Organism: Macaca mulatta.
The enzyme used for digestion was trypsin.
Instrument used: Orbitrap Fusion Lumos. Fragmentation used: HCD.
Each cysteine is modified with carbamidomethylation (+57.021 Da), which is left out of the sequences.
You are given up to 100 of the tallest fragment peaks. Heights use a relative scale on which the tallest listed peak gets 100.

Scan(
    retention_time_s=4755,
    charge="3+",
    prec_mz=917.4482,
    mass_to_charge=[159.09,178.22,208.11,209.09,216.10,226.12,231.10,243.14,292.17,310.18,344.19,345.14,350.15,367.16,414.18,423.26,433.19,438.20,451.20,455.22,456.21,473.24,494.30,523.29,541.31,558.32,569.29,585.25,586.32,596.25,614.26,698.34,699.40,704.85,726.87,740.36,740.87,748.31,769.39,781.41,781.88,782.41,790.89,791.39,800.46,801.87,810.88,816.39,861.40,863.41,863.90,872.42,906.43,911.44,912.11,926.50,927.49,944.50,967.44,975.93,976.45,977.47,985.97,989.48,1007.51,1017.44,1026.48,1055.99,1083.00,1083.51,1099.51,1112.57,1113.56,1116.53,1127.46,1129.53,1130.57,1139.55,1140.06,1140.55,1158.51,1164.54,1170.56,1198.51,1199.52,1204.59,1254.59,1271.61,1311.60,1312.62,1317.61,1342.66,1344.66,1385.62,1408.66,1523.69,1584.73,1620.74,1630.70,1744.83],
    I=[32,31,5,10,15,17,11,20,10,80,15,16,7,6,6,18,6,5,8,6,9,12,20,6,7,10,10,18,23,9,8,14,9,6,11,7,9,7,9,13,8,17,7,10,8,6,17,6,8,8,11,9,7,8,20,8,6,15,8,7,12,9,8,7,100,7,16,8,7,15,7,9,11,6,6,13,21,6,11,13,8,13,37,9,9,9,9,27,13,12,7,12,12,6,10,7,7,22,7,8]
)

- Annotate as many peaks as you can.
  310.18 y2, 423.26 y3, 494.30 y4, 781.41 y7, 1007.51 y9, 1170.56 y10, 1271.61 y11, 1408.66 y12, 704.85 y12^2+, 1523.69 y13, 1620.74 y14, 810.88 y14^2+, 975.93 y17^2+, 1026.48 y18^2+, 1083.00 y19^2+, 1139.55 y20^2+, 1254.59 y22^2+, 1311.60 y23^2+, 243.14 b2, 344.19 b3, 473.24 b4, 586.32 b5, 699.40 b6, 800.46 b7, 944.50 b9, 1130.57 b10, 1342.66 b12, 740.36 b13^2+, 790.89 b14^2+, 872.42 b15^2+, 1164.54 b21^2+, 292.17 y2-H2O, 989.48 y9-H2O, 801.87 y14-H2O^2+, 967.44 y17-NH3^2+, 226.12 b2-NH3, 455.22 b4-H2O, 456.21 b4-NH3, 569.29 b5-NH3, 926.50 b9-H2O, 927.49 b9-NH3, 1112.57 b10-H2O, 1113.56 b10-NH3, 781.88 b14-H2O^2+, 863.41 b15-H2O^2+, 863.90 b15-NH3^2+, 976.45 b17-H2O^2+, 1055.99 b19-NH3^2+, 558.32 a5, 911.44 parent-H2O^3+, 216.10 int. NT, 231.10 int. TE, 345.14 int. NTE, 350.15 int. PDH, 585.25 int. PEGTEA, 614.26 int. PDHTY, 159.09 Imm-W, 740.87 b13^2+ iso1, 791.39 b14^2+ iso1, 1083.51 y19^2+ iso1

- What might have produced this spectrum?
  KNTEILTGSWPDHTYPEGTEAIYK (99%)